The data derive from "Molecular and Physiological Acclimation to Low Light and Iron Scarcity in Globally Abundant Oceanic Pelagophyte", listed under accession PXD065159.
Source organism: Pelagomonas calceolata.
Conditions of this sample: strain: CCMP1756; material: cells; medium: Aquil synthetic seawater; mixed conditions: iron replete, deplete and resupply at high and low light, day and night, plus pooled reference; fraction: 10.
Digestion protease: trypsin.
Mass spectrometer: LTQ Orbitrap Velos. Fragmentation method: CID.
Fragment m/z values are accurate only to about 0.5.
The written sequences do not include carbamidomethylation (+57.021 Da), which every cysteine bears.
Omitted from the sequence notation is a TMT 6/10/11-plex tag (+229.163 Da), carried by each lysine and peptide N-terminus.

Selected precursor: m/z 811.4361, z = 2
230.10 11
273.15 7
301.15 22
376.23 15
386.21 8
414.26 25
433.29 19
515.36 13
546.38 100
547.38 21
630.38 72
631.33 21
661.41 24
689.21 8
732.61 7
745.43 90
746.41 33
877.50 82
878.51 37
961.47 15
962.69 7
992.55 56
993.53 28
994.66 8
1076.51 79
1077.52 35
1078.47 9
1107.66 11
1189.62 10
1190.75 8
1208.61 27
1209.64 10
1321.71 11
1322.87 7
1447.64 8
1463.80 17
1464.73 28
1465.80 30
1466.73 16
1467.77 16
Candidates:
* ALTDDSEDLGK, probability 99%
Modifications: only the fixed ones
Molecular formula: C63[13C]8H118N14[15N]2O26
Calculated monoisotopic mass: 1620.8612 Da
Precursor mass error: -2.2 ppm
Explained intensity: 84%
Cleavages seen: 9 of 10
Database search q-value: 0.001
Measured neutral mass: 1620.858 Da
Residues whose order the peaks leave open: S6-E7
Peak identities:
273.15  a1
301.15  b1
376.23  y1
386.21  a2
414.26  b2
433.29  y2
515.36  b3
546.38  y3
547.38  y3 isotope
630.38  b4
631.33  b4 isotope
661.41  y4
745.43  b5
746.41  b5 isotope
877.50  y6
878.51  y6 isotope
961.47  b7
992.55  y7
993.53  y7 isotope
1076.51  b8
1077.52  b8 isotope
1107.66  y8
1189.62  b9
1190.75  b9 isotope
1208.61  y9
1209.64  y9 isotope
1321.71  y10
1322.87  y10 isotope